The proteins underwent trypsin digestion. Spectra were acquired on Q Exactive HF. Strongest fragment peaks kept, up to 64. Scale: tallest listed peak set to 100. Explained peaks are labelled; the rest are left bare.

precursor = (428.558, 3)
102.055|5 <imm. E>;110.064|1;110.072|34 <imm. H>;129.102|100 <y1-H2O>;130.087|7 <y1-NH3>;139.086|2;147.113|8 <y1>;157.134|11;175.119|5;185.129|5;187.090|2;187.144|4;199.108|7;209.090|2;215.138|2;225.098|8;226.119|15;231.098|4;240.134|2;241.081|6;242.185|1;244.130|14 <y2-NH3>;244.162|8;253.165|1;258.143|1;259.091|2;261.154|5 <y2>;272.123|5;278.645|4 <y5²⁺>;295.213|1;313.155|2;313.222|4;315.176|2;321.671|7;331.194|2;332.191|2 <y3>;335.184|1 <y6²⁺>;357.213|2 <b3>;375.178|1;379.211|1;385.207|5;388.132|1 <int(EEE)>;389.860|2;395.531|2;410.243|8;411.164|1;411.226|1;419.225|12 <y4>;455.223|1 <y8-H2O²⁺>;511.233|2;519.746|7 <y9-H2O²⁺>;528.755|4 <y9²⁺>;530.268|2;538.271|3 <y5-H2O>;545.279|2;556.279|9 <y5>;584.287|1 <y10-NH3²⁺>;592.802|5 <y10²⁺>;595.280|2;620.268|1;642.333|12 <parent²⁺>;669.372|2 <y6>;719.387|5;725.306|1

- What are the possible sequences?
  * VKEEEIHSANK, secure, 99%

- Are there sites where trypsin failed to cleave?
  1 left uncut: after K2.

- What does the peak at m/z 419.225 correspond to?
  At m/z 419.225 the ion is y4, which denotes the last 4 residues (SANK), charge 1+.

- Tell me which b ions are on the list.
  b3.